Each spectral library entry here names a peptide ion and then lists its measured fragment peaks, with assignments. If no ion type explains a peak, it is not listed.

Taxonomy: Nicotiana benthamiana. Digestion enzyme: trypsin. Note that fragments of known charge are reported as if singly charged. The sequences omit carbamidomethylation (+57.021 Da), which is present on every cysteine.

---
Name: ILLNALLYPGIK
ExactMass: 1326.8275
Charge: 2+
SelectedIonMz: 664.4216
ms2:
- [129.102, 7, "y1-H2O"]
- [130.086, 4, "y1-NH3"]
- [136.076, 9, "immonium Y"]
- [147.113, 9, "y1"]
- [186.087, 4, "int. NA"]
- [199.180, 90, "a2"]
- [200.139, 4, "int. LN-CO"]
- [227.175, 90, "b2"]
- [228.134, 14, "int. LN"]
- [268.165, 6, "int. PGI"]
- [299.171, 26, "int. LNA"]
- [340.259, 6, "b3"]
- [341.218, 6, "int. LLN"]
- [412.255, 22, "int. LLNA"]
- [414.271, 100, "y4"]
- [508.313, 9, "b5-NH3"]
- [525.339, 10, "b5"]
- [577.334, 36, "y5"]
- [621.397, 4, "b6-NH3"]
- [690.418, 37, "y6"]
- [803.503, 36, "y7"]
- [874.540, 28, "y8"]
- [988.583, 51, "y9"]
- [1084.640, 5, "y10-NH3"]
- [1101.667, 43, "y10"]
- [1214.749, 6, "y11"]
Confidence in the match: 99%

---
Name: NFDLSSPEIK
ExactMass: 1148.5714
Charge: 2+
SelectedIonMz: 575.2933
ms2:
- [102.055, 4, "immonium E"]
- [120.081, 55, "immonium F"]
- [129.102, 12, "y1-H2O"]
- [130.086, 8, "y1-NH3"]
- [147.113, 14, "y1"]
- [201.123, 4, "int. LS"]
- [227.102, 11, "int. PE"]
- [234.124, 100, "a2"]
- [235.108, 4, "int. FD-CO"]
- [245.092, 13, "b2-NH3"]
- [260.197, 14, "y2"]
- [262.119, 43, "b2"]
- [263.103, 6, "int. FD"]
- [314.134, 4, "int. SPE"]
- [340.186, 8, "int. PEI"]
- [360.119, 6, "b3-NH3"]
- [377.145, 23, "b3"]
- [486.292, 37, "y4"]
- [573.324, 20, "y5"]
- [660.356, 48, "y6"]
- [773.440, 28, "y7"]
- [870.458, 5, "y8-H2O"]
- [888.467, 86, "y8"]
Confidence in the match: 99%

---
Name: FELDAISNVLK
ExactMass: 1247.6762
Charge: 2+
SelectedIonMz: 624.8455
ms2:
- [102.055, 11, "immonium E"]
- [120.081, 100, "immonium F"]
- [129.102, 13, "y1-H2O"]
- [130.086, 6, "y1-NH3"]
- [147.113, 12, "y1"]
- [201.123, 6, "int. IS"]
- [229.118, 4, "int. LD"]
- [249.123, 84, "a2"]
- [260.197, 9, "y2"]
- [277.118, 85, "b2"]
- [300.153, 12, "int. LDA"]
- [560.340, 29, "y5"]
- [673.424, 17, "y6"]
- [744.461, 24, "y7"]
- [859.489, 45, "y8"]
- [972.573, 55, "y9"]
- [1101.616, 6, "y10"]
Confidence in the match: 99%